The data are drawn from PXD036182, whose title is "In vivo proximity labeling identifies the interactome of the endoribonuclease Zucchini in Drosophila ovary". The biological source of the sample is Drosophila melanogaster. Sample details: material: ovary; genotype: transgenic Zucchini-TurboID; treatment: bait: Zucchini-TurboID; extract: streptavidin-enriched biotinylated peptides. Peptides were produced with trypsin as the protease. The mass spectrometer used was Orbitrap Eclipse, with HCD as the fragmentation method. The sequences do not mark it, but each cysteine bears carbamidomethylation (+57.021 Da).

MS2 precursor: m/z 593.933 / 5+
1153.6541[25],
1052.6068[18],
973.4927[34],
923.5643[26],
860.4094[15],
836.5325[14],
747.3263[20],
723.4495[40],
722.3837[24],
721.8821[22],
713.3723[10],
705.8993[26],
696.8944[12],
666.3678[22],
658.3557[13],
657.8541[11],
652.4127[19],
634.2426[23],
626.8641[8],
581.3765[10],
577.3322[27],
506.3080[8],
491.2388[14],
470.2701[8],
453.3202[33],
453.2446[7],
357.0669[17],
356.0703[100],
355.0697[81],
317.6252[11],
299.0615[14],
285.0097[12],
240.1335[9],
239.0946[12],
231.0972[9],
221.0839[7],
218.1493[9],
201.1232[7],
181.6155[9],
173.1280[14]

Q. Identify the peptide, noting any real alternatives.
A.
* KACNCLLLKVNQIGTVTESIAAHLLAK - 99%

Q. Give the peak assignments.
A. y2-NH3 = 201.12; y2 = 218.15; internal TE = 231.10; b5²⁺ = 317.63; internal KVNQ = 470.27; y11²⁺ = 577.33; y5 = 581.38; y12²⁺ = 626.86; b5 = 634.24; y6 = 652.41; b11²⁺ = 657.85; b11²⁺ 13C = 658.36; y14-H2O²⁺ = 696.89; y14²⁺ = 705.90; b12-NH3²⁺ = 713.37; b12²⁺ = 721.88; b12²⁺ 13C = 722.38; y7 = 723.45; b6 = 747.33; y8 = 836.53; b7 = 860.41; y9 = 923.56; b8 = 973.49; y10 = 1052.61; y11 = 1153.65

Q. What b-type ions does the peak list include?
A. b5, b6, b7, b8, b11 and b12.

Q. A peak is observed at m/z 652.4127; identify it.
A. At m/z 652.4127 the ion is y6, which denotes the last 6 residues (AHLLAK), charge 1+.